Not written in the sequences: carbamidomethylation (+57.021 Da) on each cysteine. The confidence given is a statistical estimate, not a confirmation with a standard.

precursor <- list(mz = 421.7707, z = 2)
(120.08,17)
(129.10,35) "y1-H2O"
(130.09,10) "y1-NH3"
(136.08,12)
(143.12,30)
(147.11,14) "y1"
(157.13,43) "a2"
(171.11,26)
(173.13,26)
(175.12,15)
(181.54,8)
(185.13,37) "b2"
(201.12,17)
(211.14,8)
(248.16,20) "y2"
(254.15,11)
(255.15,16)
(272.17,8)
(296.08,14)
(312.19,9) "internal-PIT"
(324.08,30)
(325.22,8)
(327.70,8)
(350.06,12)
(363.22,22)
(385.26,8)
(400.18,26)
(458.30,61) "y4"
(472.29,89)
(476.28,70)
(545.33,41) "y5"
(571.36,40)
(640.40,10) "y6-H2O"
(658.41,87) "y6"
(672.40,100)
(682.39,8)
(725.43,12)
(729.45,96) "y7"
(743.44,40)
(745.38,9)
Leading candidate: IALSPITK (prob. 99%)
Mods: none | Calculated monoisotopic mass: 841.5273 Da | Mass error: -0.5 ppm | Share of listed intensity explained: 40% | Cleavages seen: 6 of 7 | Protein match: Nuclear pore complex protein Nup133 (NUP133, Q8WUM0) | Location: 128-135 | Organism: Homo sapiens | Neutral mass: 841.527 Da | Residues whose order the peaks leave open: P5-I6
Likely co-fragmented peptide: VATVSLPR, 2+, precursor 421.76. Ions: 171.11 is b2 | 175.12 is y1 | 272.17 is y2 | 385.26 is y3 | 472.29 is y4 | 571.36 is y5 | 672.40 is y6 | 743.44 is y7

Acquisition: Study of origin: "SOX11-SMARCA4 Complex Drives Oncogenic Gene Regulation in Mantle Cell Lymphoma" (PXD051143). The sample was obtained from Homo sapiens. The sample: strain: JVM2; material: nuclear protein extract; genotype: BioID2-SOX11 fusion; treatment: doxycycline 0.1 ug/mL and biotin 50 uM; time: 24 h; extract: streptavidin pull-down of biotinylated proteins. Proteolytic enzyme: trypsin. Instrument = Orbitrap Fusion Lumos; fragmentation = HCD.